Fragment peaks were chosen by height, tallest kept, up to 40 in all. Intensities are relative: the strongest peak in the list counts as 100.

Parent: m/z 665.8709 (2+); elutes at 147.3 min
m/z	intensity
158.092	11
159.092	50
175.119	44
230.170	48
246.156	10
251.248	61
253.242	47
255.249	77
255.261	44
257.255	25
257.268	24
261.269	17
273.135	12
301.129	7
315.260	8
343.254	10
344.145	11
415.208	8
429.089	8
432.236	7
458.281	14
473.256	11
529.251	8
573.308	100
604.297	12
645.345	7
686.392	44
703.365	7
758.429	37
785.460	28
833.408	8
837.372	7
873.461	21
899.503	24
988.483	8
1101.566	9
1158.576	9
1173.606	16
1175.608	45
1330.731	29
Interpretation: (+229.16)-LDDIVNWAR (confidence 99%)
Intensity explained: 56% | Bond coverage: 8 of 8 | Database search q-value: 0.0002 | Order not fixed by the main ion series: none
Peak identities: y1 175.119; y2 246.156; y3 432.236; y5 645.345; y6 758.429; y7 873.461; y8 988.483; b1 343.254; b2 458.281; b3 573.308; b4 686.392; b5 785.460; b6 899.503; y1-NH3 158.092; y3-NH3 415.208; y4-NH3 529.251; a1 315.260; precursor 1330.731; int NW-CO 273.135; int NW 301.129; int DDI 344.145; imm W 159.092; intact tag 230.170

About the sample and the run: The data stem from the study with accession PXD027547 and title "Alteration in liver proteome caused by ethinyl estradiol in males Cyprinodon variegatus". Source organism: Cyprinodon variegatus. The sample: run type: fraction series; material: liver; sex: male; TMT mix: 5 ethinyl estradiol 100 ng/L pools and 5 solvent control (DMSO) pools; time: 7 days exposure. Protein digestion was performed with trypsin. Measured on LTQ Orbitrap Elite.